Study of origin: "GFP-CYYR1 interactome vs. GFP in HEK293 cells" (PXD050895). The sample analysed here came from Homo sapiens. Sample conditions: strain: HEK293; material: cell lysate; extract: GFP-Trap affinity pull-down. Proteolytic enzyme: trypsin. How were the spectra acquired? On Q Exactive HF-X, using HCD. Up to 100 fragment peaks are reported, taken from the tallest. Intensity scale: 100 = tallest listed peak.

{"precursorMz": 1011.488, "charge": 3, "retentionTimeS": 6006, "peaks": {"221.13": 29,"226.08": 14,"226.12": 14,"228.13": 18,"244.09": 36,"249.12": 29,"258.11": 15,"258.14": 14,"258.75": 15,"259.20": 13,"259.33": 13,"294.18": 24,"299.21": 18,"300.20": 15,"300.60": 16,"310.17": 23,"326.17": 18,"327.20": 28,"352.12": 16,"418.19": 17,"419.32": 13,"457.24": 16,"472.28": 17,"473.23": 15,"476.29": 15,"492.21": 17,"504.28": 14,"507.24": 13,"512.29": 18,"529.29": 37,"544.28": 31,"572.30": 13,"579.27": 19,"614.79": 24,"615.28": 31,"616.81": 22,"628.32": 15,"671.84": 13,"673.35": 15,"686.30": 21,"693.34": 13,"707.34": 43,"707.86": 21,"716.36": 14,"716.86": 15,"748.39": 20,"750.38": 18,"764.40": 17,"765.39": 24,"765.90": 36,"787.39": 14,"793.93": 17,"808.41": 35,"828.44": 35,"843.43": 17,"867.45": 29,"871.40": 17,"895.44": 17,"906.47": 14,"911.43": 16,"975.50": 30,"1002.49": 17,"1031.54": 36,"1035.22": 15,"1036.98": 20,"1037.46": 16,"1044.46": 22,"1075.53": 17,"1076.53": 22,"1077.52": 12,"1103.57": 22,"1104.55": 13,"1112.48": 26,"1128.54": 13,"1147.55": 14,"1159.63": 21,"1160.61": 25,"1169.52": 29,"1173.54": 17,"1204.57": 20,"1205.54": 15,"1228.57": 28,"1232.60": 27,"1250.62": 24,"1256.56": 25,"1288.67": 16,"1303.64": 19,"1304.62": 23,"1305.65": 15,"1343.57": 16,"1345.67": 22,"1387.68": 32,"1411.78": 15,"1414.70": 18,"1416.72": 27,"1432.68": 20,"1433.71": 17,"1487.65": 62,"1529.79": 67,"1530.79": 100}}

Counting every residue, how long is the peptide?
It contains 28 residues.

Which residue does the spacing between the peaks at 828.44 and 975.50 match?
The difference is 147.06, which corresponds to phenylalanine (F), residue mass 147.07.

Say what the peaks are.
{"294.18": "y(2)", "457.24": "y(3)", "544.28": "y(4)", "707.34": "y(5)", "911.43": "y(7)", "1169.52": "y(10)", "1256.56": "y(11)", "1343.57": "y(12)", "1487.65": "y(14)", "418.19": "b(4)", "628.32": "b(6)", "828.44": "b(8)", "975.50": "b(9)", "1103.57": "b(10)", "1232.60": "b(11)", "616.81": "b(11)^2", "673.35": "b(12)^2", "716.86": "b(13)^2", "1250.62": "y(23)-H2O^2", "249.12": "b(5)-H2O^2", "1414.70": "b(13)-H2O", "707.86": "b(13)-H2O^2", "764.40": "b(14)-H2O^2", "258.14": "internal-SLG", "326.17": "internal-DPL"}

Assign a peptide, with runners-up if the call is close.
KSSDPLSLFQELSLGSSSGSNGFYSYFK - firm, 99%

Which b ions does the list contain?
b4, b6, b8, b9, b10, b11, b12 and b13.

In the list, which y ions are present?
y2, y3, y4, y5, y7, y10, y11, y12 and y14.